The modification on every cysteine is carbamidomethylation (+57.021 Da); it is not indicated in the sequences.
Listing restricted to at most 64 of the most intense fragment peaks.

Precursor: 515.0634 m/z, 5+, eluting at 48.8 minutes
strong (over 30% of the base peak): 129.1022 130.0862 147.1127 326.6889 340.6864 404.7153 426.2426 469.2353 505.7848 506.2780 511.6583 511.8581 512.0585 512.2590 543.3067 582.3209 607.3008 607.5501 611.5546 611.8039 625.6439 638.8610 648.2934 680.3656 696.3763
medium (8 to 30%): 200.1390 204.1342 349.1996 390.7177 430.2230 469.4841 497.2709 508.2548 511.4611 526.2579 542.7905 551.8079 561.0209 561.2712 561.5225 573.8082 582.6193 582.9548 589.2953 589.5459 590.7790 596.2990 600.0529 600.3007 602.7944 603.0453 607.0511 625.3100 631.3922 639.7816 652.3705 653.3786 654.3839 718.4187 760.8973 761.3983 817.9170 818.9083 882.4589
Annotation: y1-H2O 129.10; y1-NH3 130.09; y1 147.11; y2-H2O 200.14; b5²⁺ 340.69; b6²⁺ 404.72; y12³⁺ 426.24; b3 430.22; b7²⁺ 469.24; internal LHQE 508.25; prec-H2O⁵⁺ 511.46; prec-NH3⁵⁺ 511.66; prec-NH3⁵⁺ M+1 511.86; prec-NH3⁵⁺ M+2 512.06; prec-NH3⁵⁺ M+3 512.26; b8²⁺ 526.26; b4 543.31; y11-NH3²⁺ 573.81; y11²⁺ 582.32; b9²⁺ 590.78; y6 631.39; y12²⁺ 638.86; b10-NH3²⁺ 639.78; b10²⁺ 648.29; a5 652.37; b5 680.37; y13²⁺ 696.38; y7 718.42; y14²⁺ 760.90; y14²⁺ M+1 761.40; y15²⁺ 817.92
Sequence: CRLLHQENEDLGRMTSSGRIAK (secure)
Modifications: only the fixed ones
Molecular formula: C104H179N37O35S2
Error: +0.0 ppm
Matched intensity: 62%
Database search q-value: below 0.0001
Protein's organism: Trichoplusia ni
Precursor neutral mass: 2570.281 Da

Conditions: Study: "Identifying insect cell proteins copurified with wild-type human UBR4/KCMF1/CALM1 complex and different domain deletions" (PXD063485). Source organism: Trichoplusia ni. Recorded for this sample: strain: High Five cells; material: purified recombinant human UBR4/KCMF1/CALM1 complex with copurified insect proteins; extract: HisTrap affinity and size-exclusion purification. The protease used was trypsin. MS/MS on Orbitrap Exploris 480, fragmentation by HCD.